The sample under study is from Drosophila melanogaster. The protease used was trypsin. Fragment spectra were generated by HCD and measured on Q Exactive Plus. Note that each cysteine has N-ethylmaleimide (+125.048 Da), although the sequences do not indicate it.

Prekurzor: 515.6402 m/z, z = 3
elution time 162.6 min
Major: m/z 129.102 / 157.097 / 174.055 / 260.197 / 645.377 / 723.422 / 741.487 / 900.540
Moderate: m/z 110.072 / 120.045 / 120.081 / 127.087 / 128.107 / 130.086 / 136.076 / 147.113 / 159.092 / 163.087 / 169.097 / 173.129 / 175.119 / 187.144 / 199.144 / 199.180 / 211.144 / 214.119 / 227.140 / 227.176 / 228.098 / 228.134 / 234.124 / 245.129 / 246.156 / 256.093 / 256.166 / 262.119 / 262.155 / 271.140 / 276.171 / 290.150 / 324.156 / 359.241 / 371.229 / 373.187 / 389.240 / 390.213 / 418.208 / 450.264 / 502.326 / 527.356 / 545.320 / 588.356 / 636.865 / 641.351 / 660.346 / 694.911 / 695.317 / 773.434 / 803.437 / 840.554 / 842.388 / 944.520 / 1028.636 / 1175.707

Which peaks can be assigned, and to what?
147.11 y1; 260.20 y2; 389.24 y3; 502.33 y4; 900.54 y8; 1028.64 y9; 1175.71 y10; 588.36 y10 2+; 694.91 y12 2+; 723.42 y13 2+; 157.10 b2; 256.17 b3; 645.38 b6; 130.09 y1-NH3; 371.23 y3-H2O; 636.87 y11-NH3 2+; 129.10 a2; 199.18 int. IL-CO; 214.12 int. VN; 227.18 int. IL; 234.12 int. NF-CO; 262.12 int. NF; 271.14 int. GVN; 276.17 int. FK; 390.21 int. NFK; 418.21 int. GVNF; 641.35 int. PSTILE; 120.08 Imm-F

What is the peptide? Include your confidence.
VGVNFKPSTILELK
Confidence: almost certain, 99%

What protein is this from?
Laminin subunit alpha (LanA, Q00174), residues 2673 to 2686 (not unique: other genes encoding it, 1).